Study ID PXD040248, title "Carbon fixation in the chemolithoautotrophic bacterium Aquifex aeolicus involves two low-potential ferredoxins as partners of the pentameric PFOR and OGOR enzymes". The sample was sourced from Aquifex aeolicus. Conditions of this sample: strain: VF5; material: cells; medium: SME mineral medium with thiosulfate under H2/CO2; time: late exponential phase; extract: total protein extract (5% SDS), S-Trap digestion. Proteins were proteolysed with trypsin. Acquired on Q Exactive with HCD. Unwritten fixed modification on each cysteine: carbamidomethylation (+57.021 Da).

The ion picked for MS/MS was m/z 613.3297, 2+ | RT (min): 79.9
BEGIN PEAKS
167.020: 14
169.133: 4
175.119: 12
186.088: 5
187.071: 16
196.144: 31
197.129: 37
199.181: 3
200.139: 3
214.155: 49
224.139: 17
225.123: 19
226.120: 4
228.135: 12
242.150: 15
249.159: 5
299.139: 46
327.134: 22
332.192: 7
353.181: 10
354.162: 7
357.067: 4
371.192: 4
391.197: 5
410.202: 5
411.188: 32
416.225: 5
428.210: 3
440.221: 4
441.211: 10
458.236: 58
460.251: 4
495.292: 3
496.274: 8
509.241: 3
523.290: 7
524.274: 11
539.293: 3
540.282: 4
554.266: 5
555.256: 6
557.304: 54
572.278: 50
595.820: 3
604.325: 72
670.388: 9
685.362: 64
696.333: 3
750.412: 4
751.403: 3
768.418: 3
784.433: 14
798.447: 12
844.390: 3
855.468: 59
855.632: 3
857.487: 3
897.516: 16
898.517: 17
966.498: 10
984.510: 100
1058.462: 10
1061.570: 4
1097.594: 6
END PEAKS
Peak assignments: y1 +R 175.119, y4 +PGE 458.236, y5 +N 572.278, y6 +L 685.362, y7 +L 798.447, y8 +G 855.468, y9 +E 984.510, y10 +I 1097.594, b2 +QI 242.150, b3 +E 371.192, b4 +G 428.210, b7 +LLN 768.418, y4-H2O 440.221, y4-NH3 441.211, y5-H2O 554.266, y5-NH3 555.256, y9-H2O 966.498, b2-H2O 224.139, b2-NH3 225.123, b3-H2O 353.181, b3-NH3 354.162, b4-H2O 410.202, b4-NH3 411.188, b5-H2O 523.290, b5-NH3 524.274, b7-H2O 750.412, b7-NH3 751.403, a2 214.155, precursor-H2O^2+ 604.325, internal-EG 187.071, internal-LN-CO 200.139, internal-LN 228.135
Rank 1: QIEGLLNPGER - near certain, 99%
Mods: none
Chemical formula: C52H88N16O18
Precursor mass error: -1.1 ppm
Explained intensity: 66%
Cleavages seen: 8 of 10
Taxon: Aquifex aeolicus
Measured neutral mass: 1224.645 Da